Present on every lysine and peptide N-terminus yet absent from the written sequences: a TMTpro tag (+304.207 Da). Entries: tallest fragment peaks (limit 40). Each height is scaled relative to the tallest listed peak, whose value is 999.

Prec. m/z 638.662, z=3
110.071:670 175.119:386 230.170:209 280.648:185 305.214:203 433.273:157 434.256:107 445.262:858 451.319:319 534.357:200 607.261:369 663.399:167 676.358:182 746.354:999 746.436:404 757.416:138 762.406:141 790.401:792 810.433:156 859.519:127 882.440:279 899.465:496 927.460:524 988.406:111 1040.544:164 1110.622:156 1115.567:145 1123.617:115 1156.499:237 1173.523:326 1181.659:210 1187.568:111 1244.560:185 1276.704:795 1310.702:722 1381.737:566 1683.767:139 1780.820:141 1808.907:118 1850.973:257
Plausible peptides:
#1 QENNHLM(+15.99)EM(+15.99)K: 0.99
PTMs: oxidation on M7 and oxidation on M9
Elemental formula: C67[13C]14H134N18[15N]4O26S2
Theoretical neutral mass: 1912.9632 Da
Share of listed intensity explained: 34%
Bond coverage: 7 of 9
Protein's organism: Mus musculus
Neutral mass: 1912.964 Da
Stretches of unproven order: E2-N3, E8-M9
Ion assignments:
immonium H	110.071
cleaved tag	305.214
b1	433.273
y1	451.319
y2-CH4SO	534.357
y3-CH4SO	663.399
b3	676.358
a4	762.406
b4	790.401
y4-CH4SO	810.433
a5	899.465
b5	927.460
b6	1040.544
b7	1187.568

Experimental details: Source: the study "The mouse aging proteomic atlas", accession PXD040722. Sample source (organism): Mus musculus. Experimental condition: strain: C57BL/6J; genotype: wild type; mixed in run: ages 6, 15, 24 and 30 months. Digestion was done with trypsin. The mass spectrometer used for acquisition was Orbitrap Fusion Lumos.